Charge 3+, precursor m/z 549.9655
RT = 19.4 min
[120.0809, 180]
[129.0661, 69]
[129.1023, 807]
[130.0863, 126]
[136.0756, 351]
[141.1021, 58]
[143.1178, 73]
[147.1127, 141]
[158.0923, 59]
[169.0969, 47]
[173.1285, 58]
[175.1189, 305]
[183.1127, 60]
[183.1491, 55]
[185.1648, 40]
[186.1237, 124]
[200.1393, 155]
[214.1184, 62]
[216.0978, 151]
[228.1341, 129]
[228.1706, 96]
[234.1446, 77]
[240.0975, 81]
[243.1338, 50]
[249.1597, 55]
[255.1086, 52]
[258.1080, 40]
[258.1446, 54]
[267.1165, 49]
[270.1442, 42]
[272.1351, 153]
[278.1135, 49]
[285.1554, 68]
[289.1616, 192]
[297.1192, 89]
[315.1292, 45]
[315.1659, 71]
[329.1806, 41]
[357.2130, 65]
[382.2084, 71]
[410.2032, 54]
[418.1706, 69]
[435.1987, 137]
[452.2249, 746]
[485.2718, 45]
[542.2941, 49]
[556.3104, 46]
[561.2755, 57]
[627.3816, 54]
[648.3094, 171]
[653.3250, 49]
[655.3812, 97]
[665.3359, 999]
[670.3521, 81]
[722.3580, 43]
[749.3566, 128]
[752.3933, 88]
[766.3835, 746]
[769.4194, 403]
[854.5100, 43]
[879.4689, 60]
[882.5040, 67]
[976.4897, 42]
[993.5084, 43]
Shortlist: {"VKEQGLNITNVYNR": "98%"}
PTMs: none
Monoisotopic mass: 1646.8740 Da
Mass error: +0.4 ppm
Bond coverage: 11 of 13
From protein: Signal recognition particle subunit SRP19 (PF3D7_1216300, Q8I5P4)
Position in protein: 2-15
Protein's organism: Plasmodium falciparum
Precursor neutral mass: 1646.875 Da
Order not fixed by the main ion series: V1-K2, N10-V11
Ion assignments:
- 136.0756: imm Y
- 158.0923: y1-17
- 175.1189: y1
- 186.1237: int. NV-28
- 200.1393: int. LN-28
- 214.1184: int. NV
- 216.0978: int. TN
- 228.1341: int. LN
- 228.1706: b2
- 240.0975: int. EQ-18
- 258.1080: int. EQ
- 258.1446: int. KE
- 272.1351: y2-17
- 278.1135: int. YN
- 285.1554: int. GLN
- 289.1616: y2
- 297.1192: int. EQG-18
- 315.1292: int. EQG
- 315.1659: int. TNV
- 329.1806: int. NIT
- 357.2130: b3
- 435.1987: y3-17
- 452.2249: y3
- 485.2718: b4
- 542.2941: b5
- 627.3816: a6
- 648.3094: y5-17
- 655.3812: b6
- 665.3359: y5
- 749.3566: y6-17
- 752.3933: b7-17
- 766.3835: y6
- 769.4194: b7
- 854.5100: a8
- 879.4689: y7
- 882.5040: b8
- 976.4897: y8-17
- 993.5084: y8

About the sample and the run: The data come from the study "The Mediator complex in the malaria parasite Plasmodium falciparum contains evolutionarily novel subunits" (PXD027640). The sample was sourced from Plasmodium falciparum 3D7. Recorded for this sample: strain: 3D7; genotype: PfMed31 HA-tagged; treatment: bait: PfMed31-HA. Enzyme used for proteolysis: trypsin. Mass spectrometer: Q Exactive.